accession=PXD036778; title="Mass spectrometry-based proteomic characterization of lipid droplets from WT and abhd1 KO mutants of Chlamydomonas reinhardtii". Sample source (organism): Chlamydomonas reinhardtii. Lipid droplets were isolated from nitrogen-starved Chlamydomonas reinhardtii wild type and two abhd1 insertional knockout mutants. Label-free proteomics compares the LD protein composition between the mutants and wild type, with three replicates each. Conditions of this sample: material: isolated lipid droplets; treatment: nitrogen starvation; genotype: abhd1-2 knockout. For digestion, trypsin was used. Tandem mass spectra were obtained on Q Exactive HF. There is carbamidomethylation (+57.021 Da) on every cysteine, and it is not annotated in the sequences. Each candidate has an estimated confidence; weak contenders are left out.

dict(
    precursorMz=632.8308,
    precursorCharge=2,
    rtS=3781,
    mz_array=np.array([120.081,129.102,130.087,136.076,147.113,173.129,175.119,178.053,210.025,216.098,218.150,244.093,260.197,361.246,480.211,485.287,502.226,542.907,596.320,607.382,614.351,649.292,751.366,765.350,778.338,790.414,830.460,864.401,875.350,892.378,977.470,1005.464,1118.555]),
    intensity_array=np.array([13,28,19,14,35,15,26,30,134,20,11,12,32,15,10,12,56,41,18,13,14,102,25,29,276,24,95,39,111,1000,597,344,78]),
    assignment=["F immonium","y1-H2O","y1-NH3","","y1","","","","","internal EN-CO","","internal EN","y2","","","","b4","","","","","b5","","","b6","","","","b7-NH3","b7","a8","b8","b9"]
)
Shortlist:
* RDETFENIIK [0.99]
Formula: C55H89N15O19 | Matched intensity: 83% | Source protein: Phototropin (PHOT, Q8LPD9) | Protein's organism: Chlamydomonas reinhardtii